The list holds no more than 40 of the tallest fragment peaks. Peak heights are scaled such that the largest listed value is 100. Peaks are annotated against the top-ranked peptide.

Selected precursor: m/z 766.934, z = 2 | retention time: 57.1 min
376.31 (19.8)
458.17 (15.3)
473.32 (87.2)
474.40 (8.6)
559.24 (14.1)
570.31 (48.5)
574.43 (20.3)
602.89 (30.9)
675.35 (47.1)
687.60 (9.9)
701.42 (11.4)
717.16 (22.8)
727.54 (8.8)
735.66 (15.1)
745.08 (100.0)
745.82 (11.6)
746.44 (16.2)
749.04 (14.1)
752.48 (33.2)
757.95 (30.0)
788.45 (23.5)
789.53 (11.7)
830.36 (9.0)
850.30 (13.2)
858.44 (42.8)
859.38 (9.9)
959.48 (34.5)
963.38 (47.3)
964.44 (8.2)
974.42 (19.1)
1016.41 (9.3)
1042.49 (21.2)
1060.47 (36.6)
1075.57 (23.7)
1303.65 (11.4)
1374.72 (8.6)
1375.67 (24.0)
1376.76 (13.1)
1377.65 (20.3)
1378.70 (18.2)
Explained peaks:
y1 +K[TMT6plex] 376.31
y2 +P 473.32
y3 +T 574.43
y4 +T 675.35
y5 +L 788.45
y6 +W 974.42
y7 +T 1075.57
b1 +[TMT6plex]-C[Nethylmaleimide] 458.17
b2 +T 559.24
b4 +WL 858.44
b5 +T 959.48
b6 +T 1060.47
b6-H2O 1042.49
a3 717.16
a4 830.36
precursor-H2O++ 757.95
y2 iso1 474.40
y5 iso1 789.53
b4 iso1 859.38
Candidate sequences: {"[TMT6plex]-C[Nethylmaleimide]TWLTTPK[TMT6plex]": 0.99}
PTMs: a TMT 6/10/11-plex tag on the N-terminus, N-ethylmaleimide on C1 and a TMT 6/10/11-plex tag on K8
Formula: C65[13C]8H115N13[15N]2O18S
Calculated monoisotopic mass: 1531.8474 Da
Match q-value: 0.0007
Species: Mus musculus
Neutral mass: 1531.853 Da

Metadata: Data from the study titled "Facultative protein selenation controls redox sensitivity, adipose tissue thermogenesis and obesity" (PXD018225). Sample from Mus musculus. Enzymatic digestion was performed using trypsin. The spectra come from LTQ Orbitrap Velos, and fragmentation was by CID. Fragment m/z values are accurate only to about 0.5.